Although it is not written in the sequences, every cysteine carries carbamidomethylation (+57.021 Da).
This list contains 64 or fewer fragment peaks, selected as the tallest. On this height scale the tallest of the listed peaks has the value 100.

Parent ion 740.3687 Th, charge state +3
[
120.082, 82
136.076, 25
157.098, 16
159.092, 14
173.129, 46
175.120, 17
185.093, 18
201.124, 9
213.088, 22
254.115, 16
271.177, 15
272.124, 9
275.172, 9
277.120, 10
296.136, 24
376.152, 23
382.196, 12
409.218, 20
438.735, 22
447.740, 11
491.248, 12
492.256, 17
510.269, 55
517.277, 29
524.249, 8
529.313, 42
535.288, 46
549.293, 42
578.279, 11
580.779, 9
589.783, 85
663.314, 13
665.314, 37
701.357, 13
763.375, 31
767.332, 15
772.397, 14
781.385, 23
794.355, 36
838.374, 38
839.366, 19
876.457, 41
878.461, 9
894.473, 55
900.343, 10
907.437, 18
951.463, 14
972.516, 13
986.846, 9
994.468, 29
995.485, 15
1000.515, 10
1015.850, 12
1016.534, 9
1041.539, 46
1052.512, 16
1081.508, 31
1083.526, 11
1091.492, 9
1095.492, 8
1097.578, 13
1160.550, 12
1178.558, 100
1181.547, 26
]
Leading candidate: SAHLTPSSLFPSSLESSSEQK (prob. 99%)
Chemical formula: C95H151N25O36
Error: +4.0 ppm
Protein: TIR domain-containing adapter molecule 1 (TICAM1, Q8IUC6)
Observed mass: 2218.084 Da
Order not shown by the fragments: S1-H3, P6-S7, S18-E19, Q20-K21
Labelled peaks:
imm F	120.08
internal PS-CO	157.10
internal SL-CO	173.13
internal PS	185.09
internal SL	201.12
internal PSS-H2O	254.12
internal PSS	272.12
y2	275.17
b3	296.14
b8-H2O^2	382.20
b4	409.22
b9-H2O^2	438.74
b9^2	447.74
y4	491.25
b5-H2O	492.26
b5	510.27
y5	578.28
y11-H2O^2	580.78
y11^2	589.78
y12^2	663.31
y6	665.31
y14^2	763.38
b8	781.39
y7	794.36
b9-H2O	876.46
b9	894.47
y8	907.44
y9	994.47
b10	1041.54
y10	1081.51
y11-H2O	1160.55
y11	1178.56

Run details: The sample was prepared from Homo sapiens. Fragmentation by HCD.